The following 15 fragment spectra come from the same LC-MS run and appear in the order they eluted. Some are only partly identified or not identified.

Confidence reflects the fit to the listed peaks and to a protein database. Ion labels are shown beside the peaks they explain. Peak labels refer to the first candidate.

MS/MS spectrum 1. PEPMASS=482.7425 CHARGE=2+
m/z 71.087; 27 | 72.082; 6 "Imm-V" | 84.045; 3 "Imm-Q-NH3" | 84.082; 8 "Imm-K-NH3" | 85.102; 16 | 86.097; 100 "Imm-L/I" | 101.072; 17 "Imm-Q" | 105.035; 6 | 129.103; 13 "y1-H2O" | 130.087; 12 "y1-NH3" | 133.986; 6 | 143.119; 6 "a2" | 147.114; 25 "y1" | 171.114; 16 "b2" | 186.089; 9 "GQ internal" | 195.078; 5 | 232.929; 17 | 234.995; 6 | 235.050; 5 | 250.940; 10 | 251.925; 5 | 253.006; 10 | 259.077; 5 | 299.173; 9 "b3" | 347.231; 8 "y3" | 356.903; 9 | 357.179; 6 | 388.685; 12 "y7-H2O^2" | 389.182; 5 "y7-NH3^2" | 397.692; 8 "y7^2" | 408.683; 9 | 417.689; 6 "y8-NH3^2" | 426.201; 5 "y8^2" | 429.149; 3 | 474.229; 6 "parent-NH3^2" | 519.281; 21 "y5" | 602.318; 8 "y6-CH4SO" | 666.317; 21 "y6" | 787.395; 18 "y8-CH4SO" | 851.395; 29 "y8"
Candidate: LGQM[Oxidation]GDTVK (99%)

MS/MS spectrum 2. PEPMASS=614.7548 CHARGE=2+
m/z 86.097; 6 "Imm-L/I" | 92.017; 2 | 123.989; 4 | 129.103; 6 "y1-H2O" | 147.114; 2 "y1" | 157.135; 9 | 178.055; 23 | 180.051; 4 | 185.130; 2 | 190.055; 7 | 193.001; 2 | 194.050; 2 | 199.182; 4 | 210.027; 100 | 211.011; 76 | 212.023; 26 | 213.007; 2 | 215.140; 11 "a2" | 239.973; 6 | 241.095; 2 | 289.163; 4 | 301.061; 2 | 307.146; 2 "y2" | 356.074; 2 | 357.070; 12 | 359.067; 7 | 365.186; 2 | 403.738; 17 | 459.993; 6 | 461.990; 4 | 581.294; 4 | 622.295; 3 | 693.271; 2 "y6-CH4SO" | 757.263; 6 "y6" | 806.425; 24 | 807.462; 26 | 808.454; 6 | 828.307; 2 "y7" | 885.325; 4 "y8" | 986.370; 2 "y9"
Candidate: ELTGAGMM[Oxidation]DC[Carbamidomethyl]K (55%) / ELTGAGM[Oxidation]MDC[Carbamidomethyl]K (35%)
The doubt is over which residue is modified.

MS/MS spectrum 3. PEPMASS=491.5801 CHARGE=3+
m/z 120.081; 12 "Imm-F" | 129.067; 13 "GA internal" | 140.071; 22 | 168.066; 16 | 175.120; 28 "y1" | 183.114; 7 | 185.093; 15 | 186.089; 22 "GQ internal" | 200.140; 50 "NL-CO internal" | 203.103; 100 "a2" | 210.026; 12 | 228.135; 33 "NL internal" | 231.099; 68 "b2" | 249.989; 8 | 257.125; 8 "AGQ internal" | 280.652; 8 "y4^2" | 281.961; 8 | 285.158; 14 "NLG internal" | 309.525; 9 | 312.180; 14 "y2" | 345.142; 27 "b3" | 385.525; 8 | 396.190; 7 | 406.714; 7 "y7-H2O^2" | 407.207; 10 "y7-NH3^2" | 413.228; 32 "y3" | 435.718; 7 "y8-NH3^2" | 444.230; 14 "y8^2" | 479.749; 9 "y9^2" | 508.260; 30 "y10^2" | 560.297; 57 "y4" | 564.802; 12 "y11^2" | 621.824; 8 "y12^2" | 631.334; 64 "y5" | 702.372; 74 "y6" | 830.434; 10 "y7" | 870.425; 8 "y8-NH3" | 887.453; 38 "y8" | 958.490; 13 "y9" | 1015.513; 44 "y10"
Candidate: TENLGAGQAAFTHR (99%)

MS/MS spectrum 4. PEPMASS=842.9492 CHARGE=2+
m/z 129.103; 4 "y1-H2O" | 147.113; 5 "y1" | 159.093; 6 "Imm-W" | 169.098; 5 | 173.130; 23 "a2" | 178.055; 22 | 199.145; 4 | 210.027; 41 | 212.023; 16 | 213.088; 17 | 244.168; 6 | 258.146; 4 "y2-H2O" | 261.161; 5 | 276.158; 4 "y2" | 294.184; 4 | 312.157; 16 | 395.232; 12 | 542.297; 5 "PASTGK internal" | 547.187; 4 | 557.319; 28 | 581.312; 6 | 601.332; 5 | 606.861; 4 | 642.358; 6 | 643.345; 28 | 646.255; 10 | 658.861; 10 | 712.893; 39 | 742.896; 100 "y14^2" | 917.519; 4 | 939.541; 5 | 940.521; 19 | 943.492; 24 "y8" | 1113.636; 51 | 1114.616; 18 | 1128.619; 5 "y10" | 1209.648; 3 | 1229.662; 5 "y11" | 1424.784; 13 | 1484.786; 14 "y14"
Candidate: SIPASTGKPLGWVDEK (90%)

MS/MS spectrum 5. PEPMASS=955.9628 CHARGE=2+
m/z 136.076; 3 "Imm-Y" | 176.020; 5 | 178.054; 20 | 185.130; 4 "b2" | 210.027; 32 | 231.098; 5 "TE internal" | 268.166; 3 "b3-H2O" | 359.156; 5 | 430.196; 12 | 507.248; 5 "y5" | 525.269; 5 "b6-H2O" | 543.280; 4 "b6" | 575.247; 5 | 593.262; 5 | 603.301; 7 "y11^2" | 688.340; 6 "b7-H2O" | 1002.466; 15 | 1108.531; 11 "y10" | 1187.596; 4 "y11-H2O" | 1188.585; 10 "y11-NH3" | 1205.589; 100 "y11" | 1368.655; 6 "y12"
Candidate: IATEGAYPPYNNLTSDGK (90%)

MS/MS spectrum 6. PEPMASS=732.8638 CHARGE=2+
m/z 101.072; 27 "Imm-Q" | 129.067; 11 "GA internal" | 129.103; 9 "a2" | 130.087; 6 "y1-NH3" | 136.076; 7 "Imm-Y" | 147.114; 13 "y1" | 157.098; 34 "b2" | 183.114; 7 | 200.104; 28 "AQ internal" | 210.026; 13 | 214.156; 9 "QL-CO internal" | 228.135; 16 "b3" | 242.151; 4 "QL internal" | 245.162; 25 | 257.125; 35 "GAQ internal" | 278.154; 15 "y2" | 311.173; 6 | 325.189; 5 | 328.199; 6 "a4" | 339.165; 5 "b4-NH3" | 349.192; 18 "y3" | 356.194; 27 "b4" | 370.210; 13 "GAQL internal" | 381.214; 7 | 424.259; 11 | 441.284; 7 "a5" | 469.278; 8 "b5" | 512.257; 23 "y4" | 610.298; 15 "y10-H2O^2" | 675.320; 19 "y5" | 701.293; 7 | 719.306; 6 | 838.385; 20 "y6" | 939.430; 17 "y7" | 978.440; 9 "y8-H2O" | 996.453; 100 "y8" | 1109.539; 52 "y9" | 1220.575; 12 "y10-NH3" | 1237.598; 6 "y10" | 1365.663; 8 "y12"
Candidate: VGAQLGTYYYAMK (99%)

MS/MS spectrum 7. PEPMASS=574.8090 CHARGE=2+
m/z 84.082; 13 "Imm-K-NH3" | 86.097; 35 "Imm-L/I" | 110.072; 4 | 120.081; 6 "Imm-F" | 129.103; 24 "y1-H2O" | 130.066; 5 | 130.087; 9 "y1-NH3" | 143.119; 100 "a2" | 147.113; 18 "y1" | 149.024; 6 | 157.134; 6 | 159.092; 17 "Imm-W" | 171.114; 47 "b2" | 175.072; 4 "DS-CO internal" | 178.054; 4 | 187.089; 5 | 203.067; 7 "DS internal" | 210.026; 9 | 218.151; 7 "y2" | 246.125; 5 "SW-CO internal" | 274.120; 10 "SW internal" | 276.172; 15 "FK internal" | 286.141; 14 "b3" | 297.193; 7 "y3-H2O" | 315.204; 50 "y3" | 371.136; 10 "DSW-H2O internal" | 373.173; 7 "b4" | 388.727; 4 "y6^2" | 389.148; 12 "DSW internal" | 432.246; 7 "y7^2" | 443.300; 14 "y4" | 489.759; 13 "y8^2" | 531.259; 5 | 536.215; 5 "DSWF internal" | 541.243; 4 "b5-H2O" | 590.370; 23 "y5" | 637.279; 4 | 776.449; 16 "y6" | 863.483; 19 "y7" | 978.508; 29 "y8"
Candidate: GLDSWFKPAK (99%)

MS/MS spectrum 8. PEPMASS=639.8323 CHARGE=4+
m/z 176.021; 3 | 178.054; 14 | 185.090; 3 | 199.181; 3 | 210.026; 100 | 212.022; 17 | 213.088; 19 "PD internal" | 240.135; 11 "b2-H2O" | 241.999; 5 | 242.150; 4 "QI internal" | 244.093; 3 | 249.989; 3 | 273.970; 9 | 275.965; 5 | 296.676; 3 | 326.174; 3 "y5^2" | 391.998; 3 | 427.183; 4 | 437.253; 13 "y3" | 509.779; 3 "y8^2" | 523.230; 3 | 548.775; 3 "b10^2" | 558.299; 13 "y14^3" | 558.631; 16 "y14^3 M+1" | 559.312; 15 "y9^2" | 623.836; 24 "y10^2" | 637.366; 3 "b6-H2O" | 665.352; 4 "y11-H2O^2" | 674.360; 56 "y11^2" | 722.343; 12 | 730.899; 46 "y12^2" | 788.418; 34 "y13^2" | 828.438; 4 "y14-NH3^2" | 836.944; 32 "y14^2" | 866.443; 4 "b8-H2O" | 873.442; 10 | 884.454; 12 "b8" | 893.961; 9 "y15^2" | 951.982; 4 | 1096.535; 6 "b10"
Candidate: EKVGQIDNPDITEVNRPVDVYR (90%)

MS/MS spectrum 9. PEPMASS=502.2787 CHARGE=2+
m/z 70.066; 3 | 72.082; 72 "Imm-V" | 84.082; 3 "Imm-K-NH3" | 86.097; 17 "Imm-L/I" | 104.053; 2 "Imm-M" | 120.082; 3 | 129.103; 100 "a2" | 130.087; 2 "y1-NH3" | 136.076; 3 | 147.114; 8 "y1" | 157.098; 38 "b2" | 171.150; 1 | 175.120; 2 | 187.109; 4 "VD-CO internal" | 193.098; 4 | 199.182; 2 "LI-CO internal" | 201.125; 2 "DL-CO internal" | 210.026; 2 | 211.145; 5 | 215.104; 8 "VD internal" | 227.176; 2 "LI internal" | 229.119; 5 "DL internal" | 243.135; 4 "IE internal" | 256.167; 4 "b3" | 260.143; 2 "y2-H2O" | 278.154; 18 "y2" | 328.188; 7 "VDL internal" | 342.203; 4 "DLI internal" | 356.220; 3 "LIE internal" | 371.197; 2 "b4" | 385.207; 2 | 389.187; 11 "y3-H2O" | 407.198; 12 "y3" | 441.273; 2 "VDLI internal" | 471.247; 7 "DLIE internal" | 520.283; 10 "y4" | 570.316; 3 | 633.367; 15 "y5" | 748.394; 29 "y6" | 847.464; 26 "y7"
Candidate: GVVDLIEMK (99%)

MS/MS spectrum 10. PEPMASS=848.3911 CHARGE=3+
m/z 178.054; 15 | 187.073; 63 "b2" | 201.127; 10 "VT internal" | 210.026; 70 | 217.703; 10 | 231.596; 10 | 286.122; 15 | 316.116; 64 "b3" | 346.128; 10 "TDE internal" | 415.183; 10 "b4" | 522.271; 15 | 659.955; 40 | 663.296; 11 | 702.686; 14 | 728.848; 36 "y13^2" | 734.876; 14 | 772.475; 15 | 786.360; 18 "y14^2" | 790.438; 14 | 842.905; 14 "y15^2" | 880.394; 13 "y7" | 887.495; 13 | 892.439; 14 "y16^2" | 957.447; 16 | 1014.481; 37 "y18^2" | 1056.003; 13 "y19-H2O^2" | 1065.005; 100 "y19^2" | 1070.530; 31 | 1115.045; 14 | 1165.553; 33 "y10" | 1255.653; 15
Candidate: GEEVTDEVIDGPHSVVFDEAENR (90%)

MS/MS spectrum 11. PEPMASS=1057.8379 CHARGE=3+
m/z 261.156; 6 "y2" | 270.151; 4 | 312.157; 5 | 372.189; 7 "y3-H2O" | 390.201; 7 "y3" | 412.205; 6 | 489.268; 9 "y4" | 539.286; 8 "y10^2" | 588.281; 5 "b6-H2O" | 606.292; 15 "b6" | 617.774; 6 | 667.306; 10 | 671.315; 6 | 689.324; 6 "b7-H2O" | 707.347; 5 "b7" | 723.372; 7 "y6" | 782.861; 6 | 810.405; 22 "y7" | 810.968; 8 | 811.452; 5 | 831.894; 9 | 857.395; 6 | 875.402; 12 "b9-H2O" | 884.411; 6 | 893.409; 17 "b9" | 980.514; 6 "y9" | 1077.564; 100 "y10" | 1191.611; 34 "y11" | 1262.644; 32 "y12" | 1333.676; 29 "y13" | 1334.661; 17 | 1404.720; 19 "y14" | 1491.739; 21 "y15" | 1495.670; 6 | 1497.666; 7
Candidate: TASFQATGEGGSASVETVSAAANPGLSSFVENK (90%)

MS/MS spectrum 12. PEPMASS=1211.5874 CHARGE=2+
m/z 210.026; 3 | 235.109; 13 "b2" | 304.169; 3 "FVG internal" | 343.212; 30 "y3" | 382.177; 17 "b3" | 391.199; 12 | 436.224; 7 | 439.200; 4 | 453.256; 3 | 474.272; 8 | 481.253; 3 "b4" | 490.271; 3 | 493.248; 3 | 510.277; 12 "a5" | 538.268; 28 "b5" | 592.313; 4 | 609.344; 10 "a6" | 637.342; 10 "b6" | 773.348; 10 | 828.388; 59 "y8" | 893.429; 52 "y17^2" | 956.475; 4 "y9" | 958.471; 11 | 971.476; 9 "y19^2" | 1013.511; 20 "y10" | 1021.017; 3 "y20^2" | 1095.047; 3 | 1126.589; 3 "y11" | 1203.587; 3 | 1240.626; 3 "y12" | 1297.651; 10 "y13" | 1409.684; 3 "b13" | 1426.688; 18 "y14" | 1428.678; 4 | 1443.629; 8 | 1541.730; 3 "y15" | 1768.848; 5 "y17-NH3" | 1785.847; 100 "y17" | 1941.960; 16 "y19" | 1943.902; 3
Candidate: YAFVGVPFDEGNIGKPGSEDAPR (99%)

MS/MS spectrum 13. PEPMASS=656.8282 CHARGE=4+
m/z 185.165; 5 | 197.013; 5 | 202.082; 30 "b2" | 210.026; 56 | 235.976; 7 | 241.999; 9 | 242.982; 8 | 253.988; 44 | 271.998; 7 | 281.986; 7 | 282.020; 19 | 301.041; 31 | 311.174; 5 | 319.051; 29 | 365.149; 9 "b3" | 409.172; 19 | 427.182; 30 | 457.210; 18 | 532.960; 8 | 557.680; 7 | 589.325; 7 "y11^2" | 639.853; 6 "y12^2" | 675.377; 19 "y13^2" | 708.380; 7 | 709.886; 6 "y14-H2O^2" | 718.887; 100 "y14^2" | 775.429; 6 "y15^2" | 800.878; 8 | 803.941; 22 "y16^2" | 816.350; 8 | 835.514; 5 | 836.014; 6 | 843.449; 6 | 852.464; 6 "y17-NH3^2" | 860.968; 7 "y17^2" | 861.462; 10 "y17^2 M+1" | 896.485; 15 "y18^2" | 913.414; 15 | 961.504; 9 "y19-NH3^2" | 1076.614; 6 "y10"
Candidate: SNYASYFANGISATTSGEKLEASKK (90%)

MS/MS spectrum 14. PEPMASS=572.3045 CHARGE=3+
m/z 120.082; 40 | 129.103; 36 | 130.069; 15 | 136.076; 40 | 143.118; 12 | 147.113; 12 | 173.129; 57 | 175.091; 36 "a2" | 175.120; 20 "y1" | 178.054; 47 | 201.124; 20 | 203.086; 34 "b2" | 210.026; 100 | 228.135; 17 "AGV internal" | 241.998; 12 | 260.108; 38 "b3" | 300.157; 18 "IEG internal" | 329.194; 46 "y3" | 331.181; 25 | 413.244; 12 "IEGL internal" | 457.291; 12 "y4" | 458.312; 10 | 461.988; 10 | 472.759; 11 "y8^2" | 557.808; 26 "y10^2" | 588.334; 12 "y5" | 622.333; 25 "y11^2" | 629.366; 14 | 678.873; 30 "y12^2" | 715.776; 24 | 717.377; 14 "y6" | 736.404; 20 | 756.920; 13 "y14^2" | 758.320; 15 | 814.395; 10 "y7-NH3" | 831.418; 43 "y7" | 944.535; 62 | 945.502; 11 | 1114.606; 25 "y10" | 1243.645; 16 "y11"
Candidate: MAGVIEGLLNEMKPGR (99%)

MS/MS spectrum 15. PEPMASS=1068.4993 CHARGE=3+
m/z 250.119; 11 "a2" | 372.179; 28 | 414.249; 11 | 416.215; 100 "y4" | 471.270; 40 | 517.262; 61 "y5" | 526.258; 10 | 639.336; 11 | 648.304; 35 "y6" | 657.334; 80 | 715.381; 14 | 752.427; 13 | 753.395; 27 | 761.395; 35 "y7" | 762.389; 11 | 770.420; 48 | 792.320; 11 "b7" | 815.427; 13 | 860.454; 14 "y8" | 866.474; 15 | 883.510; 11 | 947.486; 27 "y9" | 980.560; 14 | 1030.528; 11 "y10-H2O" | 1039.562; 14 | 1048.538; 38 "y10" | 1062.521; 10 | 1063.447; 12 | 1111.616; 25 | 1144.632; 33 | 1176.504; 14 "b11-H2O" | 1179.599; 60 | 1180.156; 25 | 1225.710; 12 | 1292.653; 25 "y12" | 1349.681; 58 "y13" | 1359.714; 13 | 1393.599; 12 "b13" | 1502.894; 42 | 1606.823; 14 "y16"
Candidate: NYDGDVQSDTVAQGFGSLGLMTSVLMTPDGK (90%)

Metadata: The digest was prepared with trypsin. Note that the instrument was Q Exactive.